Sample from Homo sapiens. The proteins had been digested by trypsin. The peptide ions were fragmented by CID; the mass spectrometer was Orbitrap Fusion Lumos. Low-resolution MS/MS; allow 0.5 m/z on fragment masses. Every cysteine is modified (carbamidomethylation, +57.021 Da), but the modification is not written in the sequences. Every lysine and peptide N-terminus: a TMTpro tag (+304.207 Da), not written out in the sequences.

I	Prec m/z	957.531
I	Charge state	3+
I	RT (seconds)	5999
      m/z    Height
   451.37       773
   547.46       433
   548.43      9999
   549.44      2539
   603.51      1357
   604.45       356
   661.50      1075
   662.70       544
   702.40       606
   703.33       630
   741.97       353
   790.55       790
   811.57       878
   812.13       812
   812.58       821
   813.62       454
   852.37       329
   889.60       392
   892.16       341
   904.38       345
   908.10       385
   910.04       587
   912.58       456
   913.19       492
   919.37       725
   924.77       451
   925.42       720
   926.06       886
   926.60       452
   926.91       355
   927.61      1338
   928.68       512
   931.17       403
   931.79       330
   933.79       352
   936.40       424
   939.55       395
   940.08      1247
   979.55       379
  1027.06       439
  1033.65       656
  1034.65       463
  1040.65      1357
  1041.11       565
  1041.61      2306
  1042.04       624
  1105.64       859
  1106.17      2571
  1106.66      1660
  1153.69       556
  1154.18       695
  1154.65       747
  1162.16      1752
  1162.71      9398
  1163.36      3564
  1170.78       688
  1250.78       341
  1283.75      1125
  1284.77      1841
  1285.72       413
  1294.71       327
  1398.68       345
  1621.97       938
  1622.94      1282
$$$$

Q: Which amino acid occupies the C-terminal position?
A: K, lysine.

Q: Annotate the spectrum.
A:
ion	m/z
y1 +K	451.37
y2 +P	548.43
y3 +I	661.50
y4 +E	790.55
y6 +GW	1033.65
y7 +E	1162.71
b3 +LGQ	603.51
b7	1040.65
b9 +EN	1283.75
b12 +PQL	1621.97
b12++	811.57
b16++	1041.11
b17++ +E	1105.64
b18++ +I	1162.16
y2 iso1	549.44
b3 iso1	604.45
y3 iso1	662.70
y6 iso1	1034.65

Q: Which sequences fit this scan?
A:
- LGQPLLNENPQLSEGWEIPK: 99%

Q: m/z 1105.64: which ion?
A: Identity of m/z 1105.64: b17++ - the first 17 residues (LGQPLLNENPQLSEGWE), charge 2+.

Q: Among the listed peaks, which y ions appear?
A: y1, y2, y3, y4, y6 and y7.